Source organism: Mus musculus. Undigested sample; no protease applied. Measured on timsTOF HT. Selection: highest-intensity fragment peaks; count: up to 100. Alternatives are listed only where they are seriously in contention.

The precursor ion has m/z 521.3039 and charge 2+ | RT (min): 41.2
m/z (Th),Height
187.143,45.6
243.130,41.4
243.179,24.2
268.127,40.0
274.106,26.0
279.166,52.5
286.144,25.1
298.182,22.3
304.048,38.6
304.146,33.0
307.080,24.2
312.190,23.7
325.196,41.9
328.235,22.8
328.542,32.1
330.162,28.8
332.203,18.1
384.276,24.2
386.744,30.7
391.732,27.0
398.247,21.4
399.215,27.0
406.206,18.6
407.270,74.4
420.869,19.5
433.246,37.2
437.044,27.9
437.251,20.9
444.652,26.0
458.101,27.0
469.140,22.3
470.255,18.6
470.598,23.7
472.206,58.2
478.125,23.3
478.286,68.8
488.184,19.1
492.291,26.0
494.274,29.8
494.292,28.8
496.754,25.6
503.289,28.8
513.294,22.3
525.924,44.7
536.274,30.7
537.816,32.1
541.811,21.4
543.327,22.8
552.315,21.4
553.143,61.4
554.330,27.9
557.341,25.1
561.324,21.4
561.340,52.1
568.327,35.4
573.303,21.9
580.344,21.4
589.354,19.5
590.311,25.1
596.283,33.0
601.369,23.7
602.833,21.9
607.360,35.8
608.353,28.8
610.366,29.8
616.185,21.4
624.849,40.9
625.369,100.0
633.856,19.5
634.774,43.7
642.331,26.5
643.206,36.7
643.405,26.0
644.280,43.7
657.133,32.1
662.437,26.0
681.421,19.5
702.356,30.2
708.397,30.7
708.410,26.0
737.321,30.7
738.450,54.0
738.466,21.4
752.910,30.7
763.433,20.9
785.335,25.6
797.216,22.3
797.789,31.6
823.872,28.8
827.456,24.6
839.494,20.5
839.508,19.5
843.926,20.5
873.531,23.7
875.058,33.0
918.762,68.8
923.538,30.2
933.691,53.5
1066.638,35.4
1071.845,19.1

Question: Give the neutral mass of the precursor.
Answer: Multiplying (m/z − 1.00728) by 2 gives a neutral mass of 1040.593 Da.

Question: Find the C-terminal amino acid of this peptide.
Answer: That is leucine or isoleucine (L/I).

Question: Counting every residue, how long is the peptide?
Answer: The peptide is 9 residues long.

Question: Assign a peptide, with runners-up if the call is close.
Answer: TTTLAFKFL
Probability correct: 99%

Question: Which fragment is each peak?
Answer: 279.166 (y2), 286.144 (b3-H2O), 304.146 (b3), 407.270 (y3), 470.255 (b5-H2O), 554.330 (y4), 608.353 (y5-NH3), 625.369 (y5), 738.450 (y6), 763.433 (b7), 839.508 (y7), 923.538 (y8-NH3)

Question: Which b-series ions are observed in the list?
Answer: b3 and b7.